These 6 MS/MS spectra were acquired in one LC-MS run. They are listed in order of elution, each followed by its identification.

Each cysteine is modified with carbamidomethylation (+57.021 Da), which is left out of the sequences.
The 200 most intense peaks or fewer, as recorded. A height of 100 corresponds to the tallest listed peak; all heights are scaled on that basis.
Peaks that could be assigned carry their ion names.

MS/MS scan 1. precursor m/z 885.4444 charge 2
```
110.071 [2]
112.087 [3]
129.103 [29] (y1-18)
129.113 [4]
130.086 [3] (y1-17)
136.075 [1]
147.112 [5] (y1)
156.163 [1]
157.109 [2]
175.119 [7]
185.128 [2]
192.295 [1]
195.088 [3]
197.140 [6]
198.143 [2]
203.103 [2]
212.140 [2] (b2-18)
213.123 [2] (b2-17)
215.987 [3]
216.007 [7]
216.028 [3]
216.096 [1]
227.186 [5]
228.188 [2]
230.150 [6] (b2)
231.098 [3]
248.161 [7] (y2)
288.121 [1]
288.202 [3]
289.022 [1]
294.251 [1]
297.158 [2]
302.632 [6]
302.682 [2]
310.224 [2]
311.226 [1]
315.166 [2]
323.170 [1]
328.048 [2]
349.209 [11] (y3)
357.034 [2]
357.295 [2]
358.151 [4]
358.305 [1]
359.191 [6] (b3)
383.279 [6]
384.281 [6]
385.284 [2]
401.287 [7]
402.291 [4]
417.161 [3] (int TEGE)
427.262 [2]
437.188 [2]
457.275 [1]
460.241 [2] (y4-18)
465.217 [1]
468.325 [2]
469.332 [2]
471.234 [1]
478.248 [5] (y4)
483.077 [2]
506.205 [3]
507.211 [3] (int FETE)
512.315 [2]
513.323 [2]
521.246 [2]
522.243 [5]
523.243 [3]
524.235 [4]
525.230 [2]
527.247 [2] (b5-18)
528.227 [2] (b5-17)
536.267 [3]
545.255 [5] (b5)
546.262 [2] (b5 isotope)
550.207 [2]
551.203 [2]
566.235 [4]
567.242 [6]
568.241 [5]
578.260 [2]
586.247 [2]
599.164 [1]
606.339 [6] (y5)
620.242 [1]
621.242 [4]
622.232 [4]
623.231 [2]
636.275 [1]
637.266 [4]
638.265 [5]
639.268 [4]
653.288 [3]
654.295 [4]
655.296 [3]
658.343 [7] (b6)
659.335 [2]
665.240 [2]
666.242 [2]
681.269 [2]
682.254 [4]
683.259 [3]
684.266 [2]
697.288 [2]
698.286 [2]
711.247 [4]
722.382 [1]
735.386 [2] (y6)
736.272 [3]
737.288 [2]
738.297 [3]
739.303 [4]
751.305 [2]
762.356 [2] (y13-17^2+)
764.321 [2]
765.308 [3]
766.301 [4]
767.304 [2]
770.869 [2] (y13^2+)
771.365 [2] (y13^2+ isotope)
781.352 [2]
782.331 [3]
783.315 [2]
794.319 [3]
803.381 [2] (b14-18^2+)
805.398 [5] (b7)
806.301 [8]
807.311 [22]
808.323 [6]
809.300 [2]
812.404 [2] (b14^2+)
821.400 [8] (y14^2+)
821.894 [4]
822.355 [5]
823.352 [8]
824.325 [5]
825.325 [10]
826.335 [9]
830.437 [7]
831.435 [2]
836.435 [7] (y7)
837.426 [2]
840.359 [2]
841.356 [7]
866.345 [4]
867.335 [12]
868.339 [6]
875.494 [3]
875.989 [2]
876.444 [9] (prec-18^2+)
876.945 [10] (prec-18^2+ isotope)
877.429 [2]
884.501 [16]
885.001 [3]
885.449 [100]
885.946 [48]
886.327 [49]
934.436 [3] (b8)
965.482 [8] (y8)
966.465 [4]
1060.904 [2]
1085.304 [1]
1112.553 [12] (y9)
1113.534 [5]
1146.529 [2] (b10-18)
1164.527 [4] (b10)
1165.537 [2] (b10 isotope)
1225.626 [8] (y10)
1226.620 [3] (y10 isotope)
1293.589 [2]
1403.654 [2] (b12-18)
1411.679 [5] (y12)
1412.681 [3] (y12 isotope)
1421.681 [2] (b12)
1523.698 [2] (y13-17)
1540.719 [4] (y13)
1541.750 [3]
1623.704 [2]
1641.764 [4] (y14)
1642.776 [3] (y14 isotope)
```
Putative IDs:
#1 KTEGELFETEKETTK 0.99
PTMs: none
Chemical formula: C76H124N18O30
Precursor mass error: +0.7 ppm
Cleavages seen: 13 of 14
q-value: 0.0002

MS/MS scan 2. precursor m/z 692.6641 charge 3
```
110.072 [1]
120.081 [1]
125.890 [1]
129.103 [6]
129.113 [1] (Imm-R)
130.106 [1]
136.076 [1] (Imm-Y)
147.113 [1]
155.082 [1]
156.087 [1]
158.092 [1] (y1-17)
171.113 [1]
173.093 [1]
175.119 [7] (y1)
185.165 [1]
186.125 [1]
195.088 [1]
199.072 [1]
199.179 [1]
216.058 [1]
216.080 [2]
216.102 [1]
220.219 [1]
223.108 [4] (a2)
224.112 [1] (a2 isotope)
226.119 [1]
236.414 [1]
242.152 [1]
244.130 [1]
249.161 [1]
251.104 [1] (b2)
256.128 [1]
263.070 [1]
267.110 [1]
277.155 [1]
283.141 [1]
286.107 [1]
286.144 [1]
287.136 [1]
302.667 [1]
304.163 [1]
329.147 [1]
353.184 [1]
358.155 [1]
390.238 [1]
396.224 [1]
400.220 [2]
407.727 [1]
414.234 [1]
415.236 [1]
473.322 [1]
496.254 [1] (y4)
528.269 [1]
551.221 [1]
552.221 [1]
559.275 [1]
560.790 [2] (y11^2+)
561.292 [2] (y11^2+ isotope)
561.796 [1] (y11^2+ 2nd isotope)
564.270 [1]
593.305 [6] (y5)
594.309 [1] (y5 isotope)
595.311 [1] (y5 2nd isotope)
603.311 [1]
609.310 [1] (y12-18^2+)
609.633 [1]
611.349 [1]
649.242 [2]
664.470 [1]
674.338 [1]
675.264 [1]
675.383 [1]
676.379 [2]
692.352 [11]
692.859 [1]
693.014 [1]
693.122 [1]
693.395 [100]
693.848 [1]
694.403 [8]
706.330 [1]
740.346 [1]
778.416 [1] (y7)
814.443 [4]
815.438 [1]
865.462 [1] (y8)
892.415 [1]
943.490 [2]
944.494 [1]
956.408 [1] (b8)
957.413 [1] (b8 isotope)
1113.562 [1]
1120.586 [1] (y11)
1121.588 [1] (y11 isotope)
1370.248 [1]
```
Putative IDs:
#1 SYM[Oxidation]DSLKDPGTSGKPYSAR 0.90
PTMs: oxidation on M3
Chemical formula: C88H138N24O32S
Precursor mass error: +3.6 ppm
Cleavages seen: 7 of 18
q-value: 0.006

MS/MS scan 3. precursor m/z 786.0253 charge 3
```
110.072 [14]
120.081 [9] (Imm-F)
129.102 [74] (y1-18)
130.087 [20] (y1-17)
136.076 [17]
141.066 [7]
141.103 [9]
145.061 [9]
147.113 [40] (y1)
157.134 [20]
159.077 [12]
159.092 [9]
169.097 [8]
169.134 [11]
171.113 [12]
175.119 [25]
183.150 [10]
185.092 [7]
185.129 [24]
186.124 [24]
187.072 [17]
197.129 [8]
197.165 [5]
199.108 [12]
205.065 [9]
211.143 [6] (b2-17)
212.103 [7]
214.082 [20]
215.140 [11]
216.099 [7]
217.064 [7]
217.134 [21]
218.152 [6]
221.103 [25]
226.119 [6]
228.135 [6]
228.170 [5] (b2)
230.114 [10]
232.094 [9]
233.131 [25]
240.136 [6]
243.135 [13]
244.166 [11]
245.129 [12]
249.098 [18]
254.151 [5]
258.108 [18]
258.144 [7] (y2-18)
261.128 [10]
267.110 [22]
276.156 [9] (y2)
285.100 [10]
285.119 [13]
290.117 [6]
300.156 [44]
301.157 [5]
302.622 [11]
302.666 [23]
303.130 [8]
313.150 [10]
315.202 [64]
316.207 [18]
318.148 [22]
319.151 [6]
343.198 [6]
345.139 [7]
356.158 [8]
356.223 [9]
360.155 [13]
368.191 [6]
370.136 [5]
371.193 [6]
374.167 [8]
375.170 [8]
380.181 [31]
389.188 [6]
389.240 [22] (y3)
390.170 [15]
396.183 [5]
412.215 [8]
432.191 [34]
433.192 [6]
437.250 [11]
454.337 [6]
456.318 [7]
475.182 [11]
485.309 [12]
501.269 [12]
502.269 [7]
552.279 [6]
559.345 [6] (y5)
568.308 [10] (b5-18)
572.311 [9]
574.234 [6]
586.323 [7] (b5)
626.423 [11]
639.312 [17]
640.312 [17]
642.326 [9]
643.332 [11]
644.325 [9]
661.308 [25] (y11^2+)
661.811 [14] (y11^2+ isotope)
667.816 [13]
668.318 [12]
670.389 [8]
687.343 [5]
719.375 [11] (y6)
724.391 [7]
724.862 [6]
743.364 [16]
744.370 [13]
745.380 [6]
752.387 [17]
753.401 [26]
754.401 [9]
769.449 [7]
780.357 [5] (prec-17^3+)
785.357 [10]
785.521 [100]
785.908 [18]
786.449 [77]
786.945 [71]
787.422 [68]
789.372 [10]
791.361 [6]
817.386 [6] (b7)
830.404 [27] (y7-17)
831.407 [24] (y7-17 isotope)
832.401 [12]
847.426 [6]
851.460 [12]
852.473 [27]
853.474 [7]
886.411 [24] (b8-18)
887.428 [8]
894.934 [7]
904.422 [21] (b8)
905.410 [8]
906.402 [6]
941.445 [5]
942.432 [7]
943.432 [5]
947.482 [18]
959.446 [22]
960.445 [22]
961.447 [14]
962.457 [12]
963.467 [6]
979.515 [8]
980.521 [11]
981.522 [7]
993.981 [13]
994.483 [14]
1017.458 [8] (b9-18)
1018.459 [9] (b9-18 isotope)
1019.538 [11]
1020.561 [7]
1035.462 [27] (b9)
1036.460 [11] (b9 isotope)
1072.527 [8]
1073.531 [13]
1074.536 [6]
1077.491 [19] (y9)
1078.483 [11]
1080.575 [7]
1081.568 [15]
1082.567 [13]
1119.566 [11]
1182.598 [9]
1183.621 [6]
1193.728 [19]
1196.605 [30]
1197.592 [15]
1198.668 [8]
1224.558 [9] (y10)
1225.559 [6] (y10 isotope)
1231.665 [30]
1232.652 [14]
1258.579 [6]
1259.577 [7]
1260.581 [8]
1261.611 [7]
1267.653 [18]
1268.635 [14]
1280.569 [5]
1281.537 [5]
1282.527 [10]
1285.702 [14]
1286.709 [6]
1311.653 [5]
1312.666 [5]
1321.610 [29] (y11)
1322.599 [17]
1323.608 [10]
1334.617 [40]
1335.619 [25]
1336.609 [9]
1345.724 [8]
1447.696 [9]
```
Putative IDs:
#1 KVQTECASMPFDDQCAVLEK 0.90
PTMs: only the fixed ones
Chemical formula: C98H158N26O35S3
Precursor mass error: -0.2 ppm
Cleavages seen: 12 of 19
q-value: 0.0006

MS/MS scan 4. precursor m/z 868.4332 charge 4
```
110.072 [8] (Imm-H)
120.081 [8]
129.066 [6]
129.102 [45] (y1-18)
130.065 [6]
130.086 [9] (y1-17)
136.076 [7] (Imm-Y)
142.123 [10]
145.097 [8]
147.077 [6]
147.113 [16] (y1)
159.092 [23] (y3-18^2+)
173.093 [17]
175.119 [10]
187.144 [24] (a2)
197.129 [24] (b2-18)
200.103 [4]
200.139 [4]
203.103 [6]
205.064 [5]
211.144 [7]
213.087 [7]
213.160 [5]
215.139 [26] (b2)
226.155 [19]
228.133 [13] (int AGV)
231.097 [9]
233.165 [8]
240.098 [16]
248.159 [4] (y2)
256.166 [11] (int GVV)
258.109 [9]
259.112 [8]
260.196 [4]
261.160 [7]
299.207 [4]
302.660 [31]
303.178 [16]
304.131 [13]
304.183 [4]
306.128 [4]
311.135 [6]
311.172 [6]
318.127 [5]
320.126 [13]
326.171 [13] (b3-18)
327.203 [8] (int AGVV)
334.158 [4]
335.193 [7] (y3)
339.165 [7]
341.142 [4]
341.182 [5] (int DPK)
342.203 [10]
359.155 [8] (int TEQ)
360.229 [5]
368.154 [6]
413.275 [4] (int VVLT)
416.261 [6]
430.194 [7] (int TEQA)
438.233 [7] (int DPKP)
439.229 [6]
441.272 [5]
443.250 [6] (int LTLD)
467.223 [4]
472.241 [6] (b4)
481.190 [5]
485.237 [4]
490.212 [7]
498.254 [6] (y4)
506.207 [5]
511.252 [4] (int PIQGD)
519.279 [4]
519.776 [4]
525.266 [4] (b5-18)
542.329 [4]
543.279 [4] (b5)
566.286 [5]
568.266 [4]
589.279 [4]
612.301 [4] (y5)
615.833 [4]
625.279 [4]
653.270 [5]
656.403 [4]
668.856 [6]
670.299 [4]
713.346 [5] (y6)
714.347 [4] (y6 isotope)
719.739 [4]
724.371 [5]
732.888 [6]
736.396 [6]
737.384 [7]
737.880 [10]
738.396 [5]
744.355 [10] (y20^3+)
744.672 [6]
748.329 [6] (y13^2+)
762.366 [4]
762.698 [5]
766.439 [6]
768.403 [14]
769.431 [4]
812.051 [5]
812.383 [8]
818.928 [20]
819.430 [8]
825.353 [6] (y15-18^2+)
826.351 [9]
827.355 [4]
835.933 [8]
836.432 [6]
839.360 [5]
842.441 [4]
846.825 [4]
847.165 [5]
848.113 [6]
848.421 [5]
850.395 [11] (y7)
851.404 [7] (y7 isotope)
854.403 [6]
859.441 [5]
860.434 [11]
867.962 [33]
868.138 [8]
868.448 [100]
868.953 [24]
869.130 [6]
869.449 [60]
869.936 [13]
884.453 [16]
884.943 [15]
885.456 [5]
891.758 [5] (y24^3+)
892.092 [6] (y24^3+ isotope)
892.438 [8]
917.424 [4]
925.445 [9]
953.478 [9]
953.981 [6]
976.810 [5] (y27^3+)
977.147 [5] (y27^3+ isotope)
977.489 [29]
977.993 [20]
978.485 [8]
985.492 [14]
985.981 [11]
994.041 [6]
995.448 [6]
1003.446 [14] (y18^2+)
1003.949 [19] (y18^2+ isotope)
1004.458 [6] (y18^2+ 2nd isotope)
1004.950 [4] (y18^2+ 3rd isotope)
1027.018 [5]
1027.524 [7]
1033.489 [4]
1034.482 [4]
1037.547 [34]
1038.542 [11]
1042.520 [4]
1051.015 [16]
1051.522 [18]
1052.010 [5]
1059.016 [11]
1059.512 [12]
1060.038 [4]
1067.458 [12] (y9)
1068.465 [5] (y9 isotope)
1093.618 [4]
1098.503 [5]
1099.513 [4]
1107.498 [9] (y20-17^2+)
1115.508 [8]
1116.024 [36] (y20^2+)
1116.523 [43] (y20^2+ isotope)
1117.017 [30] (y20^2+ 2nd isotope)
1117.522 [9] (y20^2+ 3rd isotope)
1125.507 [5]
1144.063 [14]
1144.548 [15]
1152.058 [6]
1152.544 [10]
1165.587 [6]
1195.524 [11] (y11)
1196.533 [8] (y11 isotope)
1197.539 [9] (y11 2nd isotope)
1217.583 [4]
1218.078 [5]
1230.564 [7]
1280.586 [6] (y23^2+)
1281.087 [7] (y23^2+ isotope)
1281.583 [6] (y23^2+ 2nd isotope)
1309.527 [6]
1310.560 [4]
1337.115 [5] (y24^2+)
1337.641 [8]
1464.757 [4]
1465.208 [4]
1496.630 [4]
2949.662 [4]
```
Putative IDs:
#1 ITEQAGVVLTLDPKPIQGDWNGAGCHTNYSTK 0.90
PTMs: only the fixed ones
Chemical formula: C151H236N42O50S
Precursor mass error: +2.9 ppm
Cleavages seen: 17 of 31
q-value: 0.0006
Probable second peptide in the scan: TAM[Oxidation]WFWMTAQGNKPSSHNVALGR/3 at m/z 869.42, with 173.093 b2; 175.119 y1; 320.126 b3; 416.261 y4; 506.207 b4; 839.360 b6; 1037.547 y10

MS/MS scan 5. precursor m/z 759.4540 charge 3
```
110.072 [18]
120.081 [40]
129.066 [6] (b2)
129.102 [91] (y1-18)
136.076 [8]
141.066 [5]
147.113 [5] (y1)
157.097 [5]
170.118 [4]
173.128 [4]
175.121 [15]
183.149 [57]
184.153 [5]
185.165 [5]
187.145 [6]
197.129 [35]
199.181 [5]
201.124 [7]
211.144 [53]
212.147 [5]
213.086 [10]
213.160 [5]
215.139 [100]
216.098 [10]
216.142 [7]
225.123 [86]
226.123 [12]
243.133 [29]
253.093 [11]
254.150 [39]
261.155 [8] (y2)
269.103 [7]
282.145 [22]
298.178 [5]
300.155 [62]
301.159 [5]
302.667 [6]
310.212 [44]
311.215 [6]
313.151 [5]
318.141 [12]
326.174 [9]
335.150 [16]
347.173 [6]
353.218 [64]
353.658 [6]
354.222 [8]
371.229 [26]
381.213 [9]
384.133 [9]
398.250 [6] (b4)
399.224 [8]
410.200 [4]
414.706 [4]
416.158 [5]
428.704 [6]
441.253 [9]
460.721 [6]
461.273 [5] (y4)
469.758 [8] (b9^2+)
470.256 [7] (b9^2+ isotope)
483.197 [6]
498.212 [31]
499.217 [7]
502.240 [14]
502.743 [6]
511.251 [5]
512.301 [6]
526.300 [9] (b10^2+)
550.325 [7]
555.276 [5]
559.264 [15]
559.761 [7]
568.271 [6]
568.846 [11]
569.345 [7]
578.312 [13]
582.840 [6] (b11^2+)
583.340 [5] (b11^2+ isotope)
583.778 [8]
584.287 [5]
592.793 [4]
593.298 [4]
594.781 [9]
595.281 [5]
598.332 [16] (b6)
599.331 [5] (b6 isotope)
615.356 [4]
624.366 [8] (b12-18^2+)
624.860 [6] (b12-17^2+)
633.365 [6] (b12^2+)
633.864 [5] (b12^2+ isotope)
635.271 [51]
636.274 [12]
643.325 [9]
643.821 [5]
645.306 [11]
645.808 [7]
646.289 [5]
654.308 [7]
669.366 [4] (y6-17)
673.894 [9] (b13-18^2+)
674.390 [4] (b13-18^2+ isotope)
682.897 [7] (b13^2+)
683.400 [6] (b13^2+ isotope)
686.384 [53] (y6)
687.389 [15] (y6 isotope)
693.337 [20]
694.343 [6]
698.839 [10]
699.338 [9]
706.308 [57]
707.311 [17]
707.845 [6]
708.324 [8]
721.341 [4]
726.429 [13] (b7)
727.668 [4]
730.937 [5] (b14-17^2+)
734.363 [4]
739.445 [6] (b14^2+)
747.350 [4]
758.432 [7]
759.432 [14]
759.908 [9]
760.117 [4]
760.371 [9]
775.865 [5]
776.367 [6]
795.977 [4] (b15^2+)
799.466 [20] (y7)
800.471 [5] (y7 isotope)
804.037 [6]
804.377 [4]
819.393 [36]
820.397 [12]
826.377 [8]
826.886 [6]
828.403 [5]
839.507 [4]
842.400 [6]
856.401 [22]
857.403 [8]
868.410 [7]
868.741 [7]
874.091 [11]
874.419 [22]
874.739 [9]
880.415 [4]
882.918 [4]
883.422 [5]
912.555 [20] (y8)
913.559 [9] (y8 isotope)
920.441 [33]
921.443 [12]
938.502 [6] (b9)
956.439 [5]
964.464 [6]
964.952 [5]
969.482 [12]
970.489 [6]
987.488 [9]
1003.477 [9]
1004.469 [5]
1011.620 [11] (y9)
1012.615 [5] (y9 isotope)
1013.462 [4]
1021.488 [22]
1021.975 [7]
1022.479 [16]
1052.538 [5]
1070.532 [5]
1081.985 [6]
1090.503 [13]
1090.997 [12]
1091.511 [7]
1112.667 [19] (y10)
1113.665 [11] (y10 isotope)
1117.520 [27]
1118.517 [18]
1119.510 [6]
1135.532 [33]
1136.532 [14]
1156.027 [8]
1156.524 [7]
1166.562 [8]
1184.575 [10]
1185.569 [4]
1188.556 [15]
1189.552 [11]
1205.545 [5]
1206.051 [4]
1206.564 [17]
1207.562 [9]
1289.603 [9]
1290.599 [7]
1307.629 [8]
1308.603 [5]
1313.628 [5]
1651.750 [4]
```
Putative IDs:
#1 GALRAEKPDLLTVILPQSLNK 0.90
PTMs: none
Chemical formula: C102H178N28O30
Precursor mass error: +6.1 ppm
Cleavages seen: 14 of 20
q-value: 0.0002
Probable second peptide in the scan: ELGVPIVMHDYLTGGFTANTTLAHYCR/4 at m/z 759.88, with 175.121 y1; 243.133 b2; 300.155 b3; 335.150 y2; 399.224 b4; 498.212 y3; 635.271 y4; 706.308 y5; 819.393 y6; 920.441 y7; 1021.488 y8; 1135.532 y9; 1206.564 y10

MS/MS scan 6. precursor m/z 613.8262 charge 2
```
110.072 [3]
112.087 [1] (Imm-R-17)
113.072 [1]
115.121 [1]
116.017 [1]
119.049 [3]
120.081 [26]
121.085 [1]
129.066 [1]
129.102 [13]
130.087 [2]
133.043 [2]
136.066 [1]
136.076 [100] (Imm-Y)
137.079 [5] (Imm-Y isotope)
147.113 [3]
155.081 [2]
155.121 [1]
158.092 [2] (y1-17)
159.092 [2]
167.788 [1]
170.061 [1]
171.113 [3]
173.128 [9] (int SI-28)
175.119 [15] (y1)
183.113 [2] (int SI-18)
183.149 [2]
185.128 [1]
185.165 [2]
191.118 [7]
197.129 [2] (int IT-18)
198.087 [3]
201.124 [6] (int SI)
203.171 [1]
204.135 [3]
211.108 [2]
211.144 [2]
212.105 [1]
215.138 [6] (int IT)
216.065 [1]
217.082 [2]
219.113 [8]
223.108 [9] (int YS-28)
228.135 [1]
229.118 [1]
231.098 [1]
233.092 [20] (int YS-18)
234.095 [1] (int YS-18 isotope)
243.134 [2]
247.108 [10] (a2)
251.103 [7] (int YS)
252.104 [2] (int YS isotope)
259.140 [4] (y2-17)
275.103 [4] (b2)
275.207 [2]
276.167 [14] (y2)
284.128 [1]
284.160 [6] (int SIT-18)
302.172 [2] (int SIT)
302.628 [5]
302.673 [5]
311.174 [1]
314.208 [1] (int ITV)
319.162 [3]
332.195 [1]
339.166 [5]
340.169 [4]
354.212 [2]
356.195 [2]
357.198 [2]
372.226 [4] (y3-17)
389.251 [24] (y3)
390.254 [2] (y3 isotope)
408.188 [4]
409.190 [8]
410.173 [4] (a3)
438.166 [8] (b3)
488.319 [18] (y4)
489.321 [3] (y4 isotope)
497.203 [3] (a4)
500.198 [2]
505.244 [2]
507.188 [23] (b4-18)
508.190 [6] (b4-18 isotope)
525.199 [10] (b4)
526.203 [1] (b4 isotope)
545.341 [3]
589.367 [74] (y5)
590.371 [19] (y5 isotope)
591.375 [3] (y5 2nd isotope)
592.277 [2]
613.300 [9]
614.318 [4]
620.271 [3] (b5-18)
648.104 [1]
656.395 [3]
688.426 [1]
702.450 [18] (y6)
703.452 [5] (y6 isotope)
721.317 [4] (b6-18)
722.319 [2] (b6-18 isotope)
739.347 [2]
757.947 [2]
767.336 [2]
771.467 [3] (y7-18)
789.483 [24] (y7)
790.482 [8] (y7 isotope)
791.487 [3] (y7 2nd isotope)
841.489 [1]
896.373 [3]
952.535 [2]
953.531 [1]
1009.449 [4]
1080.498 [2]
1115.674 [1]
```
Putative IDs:
#1 [Gln->pyro-Glu]-QYYSITVLTR 0.99
PTMs: cyclisation to pyroglutamate on the N-terminus
Chemical formula: C57H87N13O17
Precursor mass error: +2.9 ppm
Cleavages seen: 8 of 9
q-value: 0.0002

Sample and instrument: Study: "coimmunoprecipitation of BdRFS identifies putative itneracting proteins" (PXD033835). Taxon: Brachypodium distachyon. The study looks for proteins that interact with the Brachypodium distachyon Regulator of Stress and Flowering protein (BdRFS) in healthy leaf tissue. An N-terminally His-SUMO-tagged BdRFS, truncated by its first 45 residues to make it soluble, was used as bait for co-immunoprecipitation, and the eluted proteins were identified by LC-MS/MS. Sample conditions: material: leaf; health: healthy; extract: co-immunoprecipitation eluate, in-gel trypsin digest. The peptides result from digestion with trypsin. Spectra were acquired by HCD fragmentation; the instrument was Q Exactive HF.